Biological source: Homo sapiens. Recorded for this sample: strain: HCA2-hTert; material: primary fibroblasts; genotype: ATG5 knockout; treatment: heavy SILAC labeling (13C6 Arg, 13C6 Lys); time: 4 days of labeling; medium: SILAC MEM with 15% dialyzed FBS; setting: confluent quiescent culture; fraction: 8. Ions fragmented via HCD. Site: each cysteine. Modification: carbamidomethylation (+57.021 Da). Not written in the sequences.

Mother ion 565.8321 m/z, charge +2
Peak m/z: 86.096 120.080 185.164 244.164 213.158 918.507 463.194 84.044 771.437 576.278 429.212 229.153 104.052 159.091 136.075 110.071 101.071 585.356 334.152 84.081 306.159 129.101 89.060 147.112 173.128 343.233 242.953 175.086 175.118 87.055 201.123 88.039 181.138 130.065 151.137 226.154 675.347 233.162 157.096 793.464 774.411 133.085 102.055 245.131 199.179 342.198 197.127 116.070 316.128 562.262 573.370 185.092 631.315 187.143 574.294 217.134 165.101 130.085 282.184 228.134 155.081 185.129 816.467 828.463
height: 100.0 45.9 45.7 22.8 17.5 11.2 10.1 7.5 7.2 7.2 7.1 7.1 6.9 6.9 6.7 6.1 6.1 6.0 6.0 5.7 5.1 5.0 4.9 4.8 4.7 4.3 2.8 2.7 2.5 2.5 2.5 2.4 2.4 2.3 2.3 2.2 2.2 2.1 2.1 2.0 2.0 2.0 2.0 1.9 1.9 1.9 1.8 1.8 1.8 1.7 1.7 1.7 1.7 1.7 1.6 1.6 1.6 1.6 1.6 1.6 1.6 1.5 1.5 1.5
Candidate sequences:
  LVFWEIVPK	99%
Modified residues: none
Precursor mass error: -3.5 ppm
Share of listed intensity explained: 77%
Backbone bonds with an ion: 7 of 8
Protein: Coatomer subunit beta (COPB1, P53618)
Residues: 79-87
Order not fixed by the main ion series: L1-V2
Fragment assignments:
immonium E-H2O 84.044
immonium K-NH3 84.081
immonium L/I 86.096
immonium E 102.055
immonium F 120.080
y1-H2O 129.101
y1-NH3 130.085
y1 147.112
immonium W 159.091
a2 185.164
internal VP 197.127
b2 213.158
y2-H2O 226.154
y2 244.164
internal FW-CO 306.159
internal WE 316.128
internal FW 334.152
internal EIV 342.198
y3 343.233
internal WEI 429.212
internal FWE 463.194
internal VFWE 562.262
internal FWEI 576.278
y5 585.356
b5 675.347
y6 771.437
y7 918.507